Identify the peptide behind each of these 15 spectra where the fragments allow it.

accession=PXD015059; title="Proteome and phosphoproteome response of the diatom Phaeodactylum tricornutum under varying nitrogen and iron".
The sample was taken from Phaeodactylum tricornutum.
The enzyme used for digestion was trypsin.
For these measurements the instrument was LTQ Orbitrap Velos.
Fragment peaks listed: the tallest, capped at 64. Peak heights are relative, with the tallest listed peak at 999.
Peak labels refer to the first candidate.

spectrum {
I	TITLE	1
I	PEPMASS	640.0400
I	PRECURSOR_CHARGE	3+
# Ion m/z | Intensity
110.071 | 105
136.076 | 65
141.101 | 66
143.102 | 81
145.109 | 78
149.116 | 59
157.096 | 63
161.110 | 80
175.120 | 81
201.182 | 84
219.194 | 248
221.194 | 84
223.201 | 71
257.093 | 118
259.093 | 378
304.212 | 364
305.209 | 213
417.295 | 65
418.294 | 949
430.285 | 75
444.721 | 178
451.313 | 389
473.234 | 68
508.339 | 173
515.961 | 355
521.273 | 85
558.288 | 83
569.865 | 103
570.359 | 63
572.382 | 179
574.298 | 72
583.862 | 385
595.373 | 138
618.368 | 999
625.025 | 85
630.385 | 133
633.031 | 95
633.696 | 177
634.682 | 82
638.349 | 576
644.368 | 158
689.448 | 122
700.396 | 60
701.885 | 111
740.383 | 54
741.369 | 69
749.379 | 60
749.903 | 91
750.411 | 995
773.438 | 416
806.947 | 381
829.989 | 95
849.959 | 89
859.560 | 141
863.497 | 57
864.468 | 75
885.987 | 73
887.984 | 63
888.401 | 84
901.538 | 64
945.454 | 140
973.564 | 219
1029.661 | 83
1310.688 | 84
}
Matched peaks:
175.120,y1
444.721,y8^2
945.454,y9
473.234,y9^2
558.288,y11^2
689.448,b4
859.560,b6
1029.661,b8
583.862,b9^2
574.298,y6-64
1310.688,y13-17
572.382,b3-18
618.368,p-64^3
633.696,p-18^3
110.071,Imm-H
Best candidate: [iTRAQ8plex]-TLAVIGLGHIGSM[Oxidation]TAR at M+1
Match confidence: 40%
Lower-ranked matches: [iTRAQ8plex]-LTAVIGLGHIGSM[Oxidation]TAR at M+1 (prob. 5%)
The order of two neighbouring residues is in doubt.
Precursor neutral mass: 1917.098 Da (M+1 peak)

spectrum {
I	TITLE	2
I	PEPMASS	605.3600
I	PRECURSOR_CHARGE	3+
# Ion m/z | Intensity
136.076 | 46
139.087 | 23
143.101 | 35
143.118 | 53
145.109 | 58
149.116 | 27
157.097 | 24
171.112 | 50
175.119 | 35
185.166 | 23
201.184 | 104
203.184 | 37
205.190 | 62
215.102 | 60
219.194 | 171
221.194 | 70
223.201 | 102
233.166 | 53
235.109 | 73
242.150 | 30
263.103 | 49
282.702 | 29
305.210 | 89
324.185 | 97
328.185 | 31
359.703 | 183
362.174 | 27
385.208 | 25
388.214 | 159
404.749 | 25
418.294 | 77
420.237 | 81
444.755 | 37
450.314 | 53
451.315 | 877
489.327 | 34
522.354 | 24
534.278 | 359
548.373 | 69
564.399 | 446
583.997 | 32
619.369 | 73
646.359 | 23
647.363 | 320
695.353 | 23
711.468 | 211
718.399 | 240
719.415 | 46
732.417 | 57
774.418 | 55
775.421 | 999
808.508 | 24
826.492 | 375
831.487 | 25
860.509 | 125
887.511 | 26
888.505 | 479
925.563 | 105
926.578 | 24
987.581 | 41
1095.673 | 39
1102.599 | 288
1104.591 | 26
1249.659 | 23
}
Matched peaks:
451.315,y1
564.399,y2
282.702,y2^2
711.468,y3
826.492,y4
925.563,y5
1095.673,y7
420.237,b1
534.278,b2
647.363,b3
718.399,b4
775.421,b5
888.505,b6
987.581,b7
1102.599,b8
1249.659,b9
404.749,y4-18^2
619.369,a3
860.509,a6
143.118,internal GL-28
171.112,internal GL
215.102,internal VD
242.150,internal IAG
263.103,internal DF
328.185,internal LVD
385.208,internal GLVD
305.210,intact tag
Best candidate: [iTRAQ8plex]-DNIAGLVDFLK[iTRAQ8plex] at M+1
Match confidence: 99%
PTMs: an iTRAQ 8-plex tag on the N-terminus and an iTRAQ 8-plex tag on K11
Share of listed intensity explained: 73%
From protein: Photosystem II extrinsic protein V (psbV, A0T0C6)
Residues: 93-103
Precursor neutral mass: 1813.058 Da (M+1 peak)

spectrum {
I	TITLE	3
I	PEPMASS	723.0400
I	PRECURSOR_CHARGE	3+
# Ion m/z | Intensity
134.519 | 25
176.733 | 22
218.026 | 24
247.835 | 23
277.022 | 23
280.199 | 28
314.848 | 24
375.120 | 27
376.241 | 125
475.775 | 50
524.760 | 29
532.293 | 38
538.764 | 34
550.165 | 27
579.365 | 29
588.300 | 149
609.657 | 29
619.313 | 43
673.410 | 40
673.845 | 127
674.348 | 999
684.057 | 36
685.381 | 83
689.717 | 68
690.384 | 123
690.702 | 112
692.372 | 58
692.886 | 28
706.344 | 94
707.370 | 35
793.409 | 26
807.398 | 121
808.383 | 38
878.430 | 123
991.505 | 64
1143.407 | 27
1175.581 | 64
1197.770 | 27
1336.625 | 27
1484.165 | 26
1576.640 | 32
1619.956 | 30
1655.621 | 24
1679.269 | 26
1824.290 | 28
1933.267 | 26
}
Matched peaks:
532.293,y6
619.313,y7
706.344,y8
807.398,y9
878.430,y10
991.505,y11
692.372,y15^2
376.241,b1
1175.581,b8
685.381,b4-98
Best candidate: [iTRAQ8plex]-APET[Phospho]PPVVIATSSAASGAR at M+1
Match confidence: 90%
PTMs: an iTRAQ 8-plex tag on the N-terminus and phosphorylation on T4
Share of listed intensity explained: 25%
From protein: Rab-GAP TBC domain-containing protein (PTTT1_LOCUS50684, A0A8J9SHU9)
Residues: 201-219
Precursor neutral mass: 2166.098 Da (M+1 peak)

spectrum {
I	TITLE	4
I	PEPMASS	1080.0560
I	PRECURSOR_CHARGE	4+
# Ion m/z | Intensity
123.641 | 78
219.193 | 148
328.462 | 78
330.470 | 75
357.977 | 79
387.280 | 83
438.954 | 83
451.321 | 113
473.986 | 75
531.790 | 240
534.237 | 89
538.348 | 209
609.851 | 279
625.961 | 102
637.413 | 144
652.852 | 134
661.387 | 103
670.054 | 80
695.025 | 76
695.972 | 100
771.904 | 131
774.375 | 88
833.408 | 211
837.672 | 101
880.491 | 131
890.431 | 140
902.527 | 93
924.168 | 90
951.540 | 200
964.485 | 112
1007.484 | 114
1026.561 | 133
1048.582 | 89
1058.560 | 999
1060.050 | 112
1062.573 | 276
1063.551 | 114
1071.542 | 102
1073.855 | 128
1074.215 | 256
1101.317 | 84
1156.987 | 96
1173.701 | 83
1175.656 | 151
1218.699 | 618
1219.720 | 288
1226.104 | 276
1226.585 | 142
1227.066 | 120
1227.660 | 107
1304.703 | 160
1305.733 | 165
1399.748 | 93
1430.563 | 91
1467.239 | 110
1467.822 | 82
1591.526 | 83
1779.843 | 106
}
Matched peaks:
451.321,y1
538.348,y2
637.413,y3
880.491,y5
951.540,y6
1218.699,y9
609.851,y9^2
661.387,b3
1062.573,b7
1175.656,b8
1304.703,b9
1063.551,p-64^4
Best candidate: [iTRAQ8plex]-DLQSTNVLEC[Carbamidomethyl]SGGLLAC[Carbamidomethyl]TNLITADM[Oxidation]VPAVANEVSK[iTRAQ8plex] at M+2
Match confidence: 80%
Lower-ranked matches: [iTRAQ8plex]-DLQSTNVLEC[Carbamidomethyl]SGGLLAC[Carbamidomethyl]TN[Deamidated]LITADM[Oxidation]VPAVANEVSK[iTRAQ8plex] at M+1 (prob. 10%)
The extra dalton could be deamidation or an isotope peak.
From protein: Clathrin/coatomer adaptor adaptin-like N-terminal domain-containing protein (PTTT1_LOCUS17244, A0A8J9X3R0)
Residues: 127-161
Precursor neutral mass: 4316.195 Da (M+2 peak)

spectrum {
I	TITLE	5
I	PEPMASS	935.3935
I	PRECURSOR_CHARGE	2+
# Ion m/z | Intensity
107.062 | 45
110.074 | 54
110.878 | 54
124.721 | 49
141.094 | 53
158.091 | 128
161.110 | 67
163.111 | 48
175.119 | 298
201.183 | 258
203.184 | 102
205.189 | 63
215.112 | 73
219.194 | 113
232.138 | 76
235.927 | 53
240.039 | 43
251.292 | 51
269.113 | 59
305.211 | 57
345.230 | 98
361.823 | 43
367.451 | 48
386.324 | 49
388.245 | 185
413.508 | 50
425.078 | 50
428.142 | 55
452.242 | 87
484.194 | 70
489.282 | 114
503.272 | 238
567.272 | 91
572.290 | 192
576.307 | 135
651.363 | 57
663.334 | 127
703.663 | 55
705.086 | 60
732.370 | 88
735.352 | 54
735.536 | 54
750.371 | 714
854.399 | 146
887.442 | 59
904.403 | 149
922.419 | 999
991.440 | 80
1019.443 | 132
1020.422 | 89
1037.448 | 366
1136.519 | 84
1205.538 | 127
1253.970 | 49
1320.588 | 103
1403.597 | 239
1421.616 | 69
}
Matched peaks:
175.119,y1
232.138,y2
345.230,y3
489.282,y5
576.307,y6
663.334,y7
750.371,y8
922.419,y10
1037.448,y11
1136.519,y12
452.242,b1
567.272,b2
158.091,y1-17
215.112,y2-17
732.370,y8-18
904.403,y10-18
1019.443,y11-18
1020.422,y11-17
1205.538,y13-98
1320.588,y14-98
503.272,b2-64
735.352,b4-98
305.211,intact tag
Best candidate: [iTRAQ8plex]-M[Oxidation]DS[Phospho]VN[Deamidated]GDSSSGSLGR
Match confidence: 90%
PTMs: an iTRAQ 8-plex tag on the N-terminus, oxidation on M1, phosphorylation on S3 and deamidation on N5
Share of listed intensity explained: 62%
From protein: Uncharacterized protein (PTTT1_LOCUS12066, A0A8J9S2X4)
Residues: 171-185
Precursor neutral mass: 1868.772 Da

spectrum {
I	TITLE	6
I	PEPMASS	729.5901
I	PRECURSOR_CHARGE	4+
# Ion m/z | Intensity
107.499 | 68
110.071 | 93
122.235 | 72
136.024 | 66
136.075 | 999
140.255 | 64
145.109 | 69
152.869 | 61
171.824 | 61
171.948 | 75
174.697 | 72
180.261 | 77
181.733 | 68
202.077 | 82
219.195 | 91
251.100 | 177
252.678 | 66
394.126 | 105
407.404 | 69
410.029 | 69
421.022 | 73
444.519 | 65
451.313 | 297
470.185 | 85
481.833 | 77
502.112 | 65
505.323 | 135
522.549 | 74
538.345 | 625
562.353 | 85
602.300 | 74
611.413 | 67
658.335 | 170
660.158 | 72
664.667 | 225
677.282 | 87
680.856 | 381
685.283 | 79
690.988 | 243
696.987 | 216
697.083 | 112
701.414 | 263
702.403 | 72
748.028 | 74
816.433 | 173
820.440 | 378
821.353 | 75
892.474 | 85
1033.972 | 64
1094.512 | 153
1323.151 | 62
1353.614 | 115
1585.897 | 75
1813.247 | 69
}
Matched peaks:
451.313,y1
538.345,y2
701.414,y3
816.433,y4
1094.512,y6
505.323,b2
562.353,b3
820.440,b7
251.100,internal YS
136.075,Imm-Y
Best candidate: [iTRAQ8plex]-TVGSGGGYGDQS[Phospho]VATVDYDYSK[iTRAQ8plex] at M+1
Match confidence: 30%
Lower-ranked matches: [iTRAQ8plex]-TVGSGGGY[Phospho]GDQSVATVDYDYSK[iTRAQ8plex] at M+1 (prob. 30%); [iTRAQ8plex]-TVGSGGGYGDQSVAT[Phospho]VDYDYSK[iTRAQ8plex] at M+1 (prob. 15%); [iTRAQ8plex]-TVGSGGGY[Phospho]GDQ[Deamidated]SVATVDYDYSK[iTRAQ8plex] (prob. 5%)
Precursor neutral mass: 2914.331 Da (M+1 peak)

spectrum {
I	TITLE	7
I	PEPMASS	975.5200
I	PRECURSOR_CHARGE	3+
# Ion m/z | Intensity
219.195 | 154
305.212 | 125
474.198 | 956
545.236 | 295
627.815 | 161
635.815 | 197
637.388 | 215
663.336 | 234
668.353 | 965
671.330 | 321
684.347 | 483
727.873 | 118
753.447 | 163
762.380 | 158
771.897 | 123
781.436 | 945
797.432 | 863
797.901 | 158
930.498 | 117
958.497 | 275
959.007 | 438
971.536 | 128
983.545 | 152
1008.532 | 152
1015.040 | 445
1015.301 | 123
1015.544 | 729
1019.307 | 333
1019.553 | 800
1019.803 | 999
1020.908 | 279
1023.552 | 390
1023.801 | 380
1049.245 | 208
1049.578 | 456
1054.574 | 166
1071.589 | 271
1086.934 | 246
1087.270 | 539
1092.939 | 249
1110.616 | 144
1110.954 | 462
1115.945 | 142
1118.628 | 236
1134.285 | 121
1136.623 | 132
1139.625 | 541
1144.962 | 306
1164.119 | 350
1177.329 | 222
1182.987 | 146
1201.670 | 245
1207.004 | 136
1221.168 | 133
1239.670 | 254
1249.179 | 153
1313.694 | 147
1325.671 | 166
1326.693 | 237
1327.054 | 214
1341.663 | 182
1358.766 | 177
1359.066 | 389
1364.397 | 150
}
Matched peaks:
668.353,b3
781.436,b4
1139.625,b8
1325.671,b10
958.497,y15-17^2
1023.552,y18-98^2
753.447,a4
305.212,intact tag
959.007,y15-17^2 M+1
Best candidate: [iTRAQ8plex]-FTDIPGGFDALSAIS[Phospho]K[iTRAQ8plex]EGLGQI
Match confidence: 20%
Lower-ranked matches: [iTRAQ8plex]-FTDIPGGFDALS[Phospho]AISK[iTRAQ8plex]EGLGQI (prob. 10%)
Same sequence; the site is what is uncertain.
Precursor neutral mass: 2923.538 Da

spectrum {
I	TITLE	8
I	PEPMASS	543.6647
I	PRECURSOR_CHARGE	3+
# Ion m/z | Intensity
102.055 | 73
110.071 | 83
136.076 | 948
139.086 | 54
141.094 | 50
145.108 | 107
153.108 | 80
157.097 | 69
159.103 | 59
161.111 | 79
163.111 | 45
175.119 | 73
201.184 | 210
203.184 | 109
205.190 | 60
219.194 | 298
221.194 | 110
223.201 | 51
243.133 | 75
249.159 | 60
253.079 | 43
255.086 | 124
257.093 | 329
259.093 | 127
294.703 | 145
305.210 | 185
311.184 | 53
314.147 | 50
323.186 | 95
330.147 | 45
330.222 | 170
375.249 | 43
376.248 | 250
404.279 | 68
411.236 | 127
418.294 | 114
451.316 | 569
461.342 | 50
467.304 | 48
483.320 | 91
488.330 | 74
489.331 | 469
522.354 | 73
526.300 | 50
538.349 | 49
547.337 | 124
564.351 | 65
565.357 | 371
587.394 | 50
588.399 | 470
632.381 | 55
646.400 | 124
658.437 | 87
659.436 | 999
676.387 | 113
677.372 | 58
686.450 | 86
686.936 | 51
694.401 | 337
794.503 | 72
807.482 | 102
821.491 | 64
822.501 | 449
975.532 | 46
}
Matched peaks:
451.316,y1
565.357,y2
694.401,y3
807.482,y4
376.248,b1
489.331,b2
588.399,b3
659.436,b4
822.501,b5
676.387,y3-18
677.372,y3-17
794.503,a5
243.133,internal LQ[Deamidated]
136.076,Imm-Y
305.210,intact tag
Best candidate: [iTRAQ8plex]-AIVAYLQ[Deamidated]NK[iTRAQ8plex]
Match confidence: 98%
PTMs: an iTRAQ 8-plex tag on the N-terminus, deamidation on Q7 and an iTRAQ 8-plex tag on K9
Share of listed intensity explained: 55%
From protein: Coatomer subunit alpha (PHATRDRAFT_21929, B7G4Z7)
Residues: 654-662
Precursor neutral mass: 1627.972 Da

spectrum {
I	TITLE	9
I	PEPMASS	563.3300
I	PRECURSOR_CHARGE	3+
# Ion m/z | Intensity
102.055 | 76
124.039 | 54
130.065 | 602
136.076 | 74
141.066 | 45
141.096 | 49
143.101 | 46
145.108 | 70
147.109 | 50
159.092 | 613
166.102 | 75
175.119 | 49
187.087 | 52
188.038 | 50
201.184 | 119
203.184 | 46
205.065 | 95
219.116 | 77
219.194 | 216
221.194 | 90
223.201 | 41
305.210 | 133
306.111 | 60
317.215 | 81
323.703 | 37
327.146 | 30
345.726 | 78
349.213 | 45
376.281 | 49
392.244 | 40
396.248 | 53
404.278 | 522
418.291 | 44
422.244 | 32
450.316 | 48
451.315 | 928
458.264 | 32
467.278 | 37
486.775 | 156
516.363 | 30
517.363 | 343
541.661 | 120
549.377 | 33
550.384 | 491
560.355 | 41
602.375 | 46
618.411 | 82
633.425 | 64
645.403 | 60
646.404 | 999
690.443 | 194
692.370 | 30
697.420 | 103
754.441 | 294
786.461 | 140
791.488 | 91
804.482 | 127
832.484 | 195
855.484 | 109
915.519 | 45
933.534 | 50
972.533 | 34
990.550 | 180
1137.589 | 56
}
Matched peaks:
451.315,y1
550.384,y2
697.420,y3
349.213,y3^2
754.441,y4
855.484,y5
404.278,b1
517.363,b2
646.404,b3
832.484,b4
933.534,b5
990.550,b6
1137.589,b7
633.425,y3-64
317.215,y3-64^2
690.443,y4-64
791.488,y5-64
915.519,b5-18
972.533,b6-18
376.281,a1
618.411,a3
541.661,p-64^3
205.065,internal GM[Oxidation]
306.111,internal TGM[Oxidation]
102.055,Imm-E
159.092,Imm-W
305.210,intact tag
Best candidate: [iTRAQ8plex]-VLEWTGM[Oxidation]VK[iTRAQ8plex] at M+1
Match confidence: 99%
PTMs: an iTRAQ 8-plex tag on the N-terminus, oxidation on M7 and an iTRAQ 8-plex tag on K9
Share of listed intensity explained: 68%
From protein: Ancillary SecYEG translocon subunit/Cell division coordinator CpoB TPR domain-containing protein (PTTT1_LOCUS40131, A0A8J9SBI4)
Residues: 247-255
Precursor neutral mass: 1686.968 Da (M+1 peak)

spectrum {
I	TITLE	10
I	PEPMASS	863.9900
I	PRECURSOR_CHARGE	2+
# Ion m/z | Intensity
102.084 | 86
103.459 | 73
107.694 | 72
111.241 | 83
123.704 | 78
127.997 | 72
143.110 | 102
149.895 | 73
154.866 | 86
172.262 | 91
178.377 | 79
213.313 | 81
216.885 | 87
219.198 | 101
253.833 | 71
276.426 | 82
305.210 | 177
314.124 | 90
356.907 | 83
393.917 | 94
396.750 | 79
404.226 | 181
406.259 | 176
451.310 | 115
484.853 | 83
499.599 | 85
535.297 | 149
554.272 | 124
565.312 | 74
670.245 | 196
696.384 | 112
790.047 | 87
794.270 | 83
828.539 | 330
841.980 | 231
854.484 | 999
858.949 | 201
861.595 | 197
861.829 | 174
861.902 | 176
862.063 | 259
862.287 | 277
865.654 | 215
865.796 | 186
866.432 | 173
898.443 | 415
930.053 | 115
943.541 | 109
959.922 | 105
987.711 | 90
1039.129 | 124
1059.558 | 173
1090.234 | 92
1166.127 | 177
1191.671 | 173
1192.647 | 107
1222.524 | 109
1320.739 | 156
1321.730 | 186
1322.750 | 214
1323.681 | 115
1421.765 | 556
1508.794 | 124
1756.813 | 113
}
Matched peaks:
404.226,y4
828.539,y8
943.541,y9
1191.671,y11
1320.739,y12
406.259,b1
535.297,b2
898.443,b5
1322.750,b9
854.484,p-18^2
305.210,intact tag
Best candidate: [iTRAQ8plex]-TETFDIVLVATGR at M+1
Match confidence: 50%
Precursor neutral mass: 1725.965 Da (M+1 peak)

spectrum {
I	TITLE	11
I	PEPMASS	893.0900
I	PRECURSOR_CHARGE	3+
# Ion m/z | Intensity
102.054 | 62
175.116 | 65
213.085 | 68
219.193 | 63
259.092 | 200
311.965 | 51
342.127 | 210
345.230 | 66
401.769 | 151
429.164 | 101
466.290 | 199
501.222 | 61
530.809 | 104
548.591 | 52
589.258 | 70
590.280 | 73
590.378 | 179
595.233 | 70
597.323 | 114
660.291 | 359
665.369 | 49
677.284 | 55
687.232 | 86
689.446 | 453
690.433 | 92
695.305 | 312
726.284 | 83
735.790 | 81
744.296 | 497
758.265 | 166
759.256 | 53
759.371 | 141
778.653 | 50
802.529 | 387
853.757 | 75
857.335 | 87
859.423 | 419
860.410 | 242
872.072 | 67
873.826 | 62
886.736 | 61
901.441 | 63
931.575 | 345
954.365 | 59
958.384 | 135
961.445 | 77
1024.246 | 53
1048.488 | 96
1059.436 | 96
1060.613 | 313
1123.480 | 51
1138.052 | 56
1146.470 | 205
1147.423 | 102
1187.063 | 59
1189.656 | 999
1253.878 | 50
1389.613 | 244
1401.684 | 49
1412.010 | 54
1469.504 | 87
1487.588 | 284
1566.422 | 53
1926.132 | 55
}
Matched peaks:
175.116,y1
687.232,y5
758.265,y6
857.335,y7
958.384,y8
1059.436,y9
1146.470,y10
1487.588,y13
744.296,y13^2
590.378,b3
689.446,b4
802.529,b5
931.575,b6
1060.613,b7
1189.656,b8
589.258,y5-98
660.291,y6-98
860.410,y8-98
961.445,y9-98
1048.488,y10-98
1389.613,y13-98
695.305,y13-98^2
213.085,internal PD
259.092,internal Q[Deamidated]E
342.127,internal EPD
102.054,Imm-E
Best candidate: [iTRAQ8plex]-TLAVLQ[Deamidated]EEPDESTTVAS[Phospho]DTER at M+1
Match confidence: 90%
PTMs: an iTRAQ 8-plex tag on the N-terminus, deamidation on Q6 and phosphorylation on S17
Share of listed intensity explained: 66%
From protein: Uncharacterized protein (PTTT1_LOCUS12455, A0A8J9THI4)
Residues: 404-424
Precursor neutral mass: 2676.248 Da (M+1 peak)

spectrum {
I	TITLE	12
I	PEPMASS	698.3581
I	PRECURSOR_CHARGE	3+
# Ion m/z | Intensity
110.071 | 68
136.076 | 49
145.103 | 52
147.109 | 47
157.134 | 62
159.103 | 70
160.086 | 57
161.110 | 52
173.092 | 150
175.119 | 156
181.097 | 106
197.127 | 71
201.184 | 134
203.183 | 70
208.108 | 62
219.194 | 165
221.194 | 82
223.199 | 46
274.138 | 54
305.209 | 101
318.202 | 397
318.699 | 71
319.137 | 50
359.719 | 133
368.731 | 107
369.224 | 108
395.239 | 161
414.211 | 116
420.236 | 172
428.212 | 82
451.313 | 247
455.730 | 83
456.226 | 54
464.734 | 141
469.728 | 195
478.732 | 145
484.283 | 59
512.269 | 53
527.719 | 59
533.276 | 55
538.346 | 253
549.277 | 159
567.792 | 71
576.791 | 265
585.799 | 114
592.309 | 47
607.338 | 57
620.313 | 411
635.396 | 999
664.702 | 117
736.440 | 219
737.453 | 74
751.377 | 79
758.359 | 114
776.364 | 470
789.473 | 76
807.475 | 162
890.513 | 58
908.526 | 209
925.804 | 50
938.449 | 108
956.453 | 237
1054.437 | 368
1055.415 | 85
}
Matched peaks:
451.313,y1
538.346,y2
635.396,y3
318.202,y3^2
736.440,y4
807.475,y5
908.526,y6
420.236,b1
549.277,b2
620.313,b3
359.719,y4-18^2
789.473,y5-18
395.239,y5-18^2
890.513,y6-18
776.364,b5-98
1054.437,b7-18
173.092,internal TA
274.138,internal TAT
305.209,intact tag
Best candidate: [iTRAQ8plex]-DEASS[Phospho]PTLTATPSK[iTRAQ8plex]
Match confidence: 85%
Lower-ranked matches: [iTRAQ8plex]-DEAS[Phospho]SPTLTATPSK[iTRAQ8plex] (prob. 15%)
Same sequence; the site is what is uncertain.
PTMs: an iTRAQ 8-plex tag on the N-terminus, phosphorylation on S5 and an iTRAQ 8-plex tag on K14
Share of listed intensity explained: 54%
From protein: WDR5-like beta-propeller domain-containing protein (PTTT1_LOCUS30766, A0A8J9X8D3)
Residues: 4-17
Precursor neutral mass: 2092.052 Da
Specificity: one end was not made by the enzyme

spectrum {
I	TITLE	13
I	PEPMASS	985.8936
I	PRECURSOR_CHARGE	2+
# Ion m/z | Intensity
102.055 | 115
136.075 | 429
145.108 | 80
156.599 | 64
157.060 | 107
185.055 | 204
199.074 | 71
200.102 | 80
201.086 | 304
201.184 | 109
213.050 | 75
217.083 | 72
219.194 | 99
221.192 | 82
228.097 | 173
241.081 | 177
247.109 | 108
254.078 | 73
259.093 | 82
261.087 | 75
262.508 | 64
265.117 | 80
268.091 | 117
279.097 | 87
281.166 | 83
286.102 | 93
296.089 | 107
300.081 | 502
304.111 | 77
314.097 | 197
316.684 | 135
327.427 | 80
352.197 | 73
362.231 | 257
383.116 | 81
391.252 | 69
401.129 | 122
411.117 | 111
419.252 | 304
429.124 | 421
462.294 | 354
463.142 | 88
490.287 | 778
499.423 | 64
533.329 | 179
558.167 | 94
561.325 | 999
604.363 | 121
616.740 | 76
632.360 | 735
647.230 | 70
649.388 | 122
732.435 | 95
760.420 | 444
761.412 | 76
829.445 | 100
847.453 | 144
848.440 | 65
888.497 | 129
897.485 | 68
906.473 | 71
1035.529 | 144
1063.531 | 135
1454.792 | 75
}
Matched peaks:
362.231,b1
419.252,b2
490.287,b3
561.325,b4
632.360,b5
760.420,b6
847.453,b7
1063.531,b9
201.086,y2-18
829.445,b7-18
391.252,a2
462.294,a3
533.329,a4
604.363,a5
1035.529,a9
200.102,internal AQ
279.097,internal YD
286.102,internal SSE-18
304.111,internal SSE
102.055,Imm-E
136.075,Imm-Y
Best candidate: [iTRAQ8plex]-GGAAAQSSEYDS[Phospho]DEEA
Match confidence: 90%
PTMs: an iTRAQ 8-plex tag on the N-terminus and phosphorylation on S12
Share of listed intensity explained: 55%
From protein: Chaperone DnaJ C-terminal domain-containing protein (PTTT1_LOCUS18013, A0A8J9X2M7)
Residues: 111-126
Precursor neutral mass: 1969.773 Da
Specificity: one end was not made by the enzyme

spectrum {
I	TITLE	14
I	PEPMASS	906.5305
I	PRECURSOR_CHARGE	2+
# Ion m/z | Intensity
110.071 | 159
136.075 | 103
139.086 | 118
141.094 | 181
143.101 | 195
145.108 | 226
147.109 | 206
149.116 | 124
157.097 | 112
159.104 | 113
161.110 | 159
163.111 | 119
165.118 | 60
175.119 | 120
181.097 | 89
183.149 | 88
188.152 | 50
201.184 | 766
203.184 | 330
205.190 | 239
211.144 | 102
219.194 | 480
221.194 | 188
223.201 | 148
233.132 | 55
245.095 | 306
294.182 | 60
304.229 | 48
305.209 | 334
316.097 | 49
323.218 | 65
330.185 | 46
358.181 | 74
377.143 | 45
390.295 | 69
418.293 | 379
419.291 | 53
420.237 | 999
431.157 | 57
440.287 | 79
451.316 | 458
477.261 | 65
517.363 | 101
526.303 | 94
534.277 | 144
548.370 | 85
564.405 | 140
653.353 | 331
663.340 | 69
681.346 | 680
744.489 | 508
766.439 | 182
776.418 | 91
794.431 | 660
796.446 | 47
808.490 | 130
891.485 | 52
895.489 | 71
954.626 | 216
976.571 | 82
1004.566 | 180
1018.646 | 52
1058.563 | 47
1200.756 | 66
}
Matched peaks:
451.316,y1
564.405,y2
808.490,y4
420.237,b1
477.261,b2
534.277,b3
681.346,b4
794.431,b5
891.485,b6
1004.566,b7
744.489,y4-64
954.626,y6-64
663.340,b4-18
776.418,b5-18
653.353,a4
766.439,a5
976.571,a7
305.209,intact tag
Best candidate: [iTRAQ8plex]-N[Deamidated]GGFIPLPM[Oxidation]IK[iTRAQ8plex]
Match confidence: 99%
PTMs: an iTRAQ 8-plex tag on the N-terminus, deamidation on N1, oxidation on M9 and an iTRAQ 8-plex tag on K11
Share of listed intensity explained: 45%
From protein: UDP-Glucose-Pyrophosphorylase/Phosphoglucomutase (UGP/PGM, B7GE51)
Residues: 302-312
Precursor neutral mass: 1811.046 Da

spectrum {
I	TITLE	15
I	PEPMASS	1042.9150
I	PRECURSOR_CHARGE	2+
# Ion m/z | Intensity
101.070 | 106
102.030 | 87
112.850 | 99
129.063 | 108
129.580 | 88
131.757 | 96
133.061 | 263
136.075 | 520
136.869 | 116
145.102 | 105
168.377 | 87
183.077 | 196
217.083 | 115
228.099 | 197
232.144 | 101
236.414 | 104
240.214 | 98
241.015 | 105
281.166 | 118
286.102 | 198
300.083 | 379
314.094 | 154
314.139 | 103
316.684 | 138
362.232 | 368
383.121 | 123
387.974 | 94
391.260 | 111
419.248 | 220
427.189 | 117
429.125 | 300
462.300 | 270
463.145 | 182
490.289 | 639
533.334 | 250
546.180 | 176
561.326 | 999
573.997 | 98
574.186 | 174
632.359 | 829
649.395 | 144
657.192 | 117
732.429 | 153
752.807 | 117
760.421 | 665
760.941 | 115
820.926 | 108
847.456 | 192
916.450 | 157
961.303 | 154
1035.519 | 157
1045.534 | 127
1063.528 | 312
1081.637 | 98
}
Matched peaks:
133.061,y2
362.232,b1
419.248,b2
490.289,b3
561.326,b4
632.359,b5
760.421,b6
847.456,b7
1063.528,b9
391.260,a2
462.300,a3
533.334,a4
732.429,a6
101.070,Imm-Q
136.075,Imm-Y
Best candidate: [iTRAQ8plex]-GGAAAQSSEYDS[Phospho]DEEAGG
Match confidence: 85%
Lower-ranked matches: [iTRAQ8plex]-GGAAAQSSEY[Phospho]DSDEEAGG (prob. 10%)
Same sequence; the site is what is uncertain.
PTMs: an iTRAQ 8-plex tag on the N-terminus and phosphorylation on S12
Share of listed intensity explained: 52%
From protein: Chaperone DnaJ C-terminal domain-containing protein (PTTT1_LOCUS18013, A0A8J9X2M7)
Residues: 111-128
Precursor neutral mass: 2083.815 Da
Specificity: one end was not made by the enzyme